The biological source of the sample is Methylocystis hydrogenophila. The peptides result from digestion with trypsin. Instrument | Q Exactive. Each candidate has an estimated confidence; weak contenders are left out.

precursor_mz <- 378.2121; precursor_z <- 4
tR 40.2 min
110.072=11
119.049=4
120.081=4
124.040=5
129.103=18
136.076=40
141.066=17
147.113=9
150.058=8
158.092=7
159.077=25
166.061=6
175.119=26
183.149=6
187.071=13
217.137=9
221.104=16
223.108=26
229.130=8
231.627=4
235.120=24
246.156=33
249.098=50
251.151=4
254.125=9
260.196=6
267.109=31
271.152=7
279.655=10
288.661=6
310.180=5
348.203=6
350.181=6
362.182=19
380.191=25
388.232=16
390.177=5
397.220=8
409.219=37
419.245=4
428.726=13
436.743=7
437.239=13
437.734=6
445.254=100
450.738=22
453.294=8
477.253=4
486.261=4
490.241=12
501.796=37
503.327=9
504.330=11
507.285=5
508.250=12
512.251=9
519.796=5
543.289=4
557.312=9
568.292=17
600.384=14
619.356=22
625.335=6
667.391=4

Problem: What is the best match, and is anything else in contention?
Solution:
  EHLQLNRPIYAR: 99%

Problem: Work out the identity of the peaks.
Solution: 110.072 is Imm-H, 136.076 is Imm-Y, 158.092 is y1-NH3, 175.119 is y1, 229.130 is y2-NH3, 246.156 is y2, 249.098 is b2-H2O, 251.151 is internal HL, 267.109 is b2, 271.152 is internal NR, 310.180 is y5 2+, 362.182 is b3-H2O, 380.191 is b3, 388.232 is y6 2+, 409.219 is y3, 436.743 is y7-NH3 2+, 437.239 is b7-H2O 2+, 437.734 is b7-NH3 2+, 445.254 is y7 2+, 486.261 is b8-NH3 2+, 490.241 is b4-H2O, 501.796 is y8 2+, 508.250 is b4, 557.312 is y9-NH3 2+, 619.356 is y5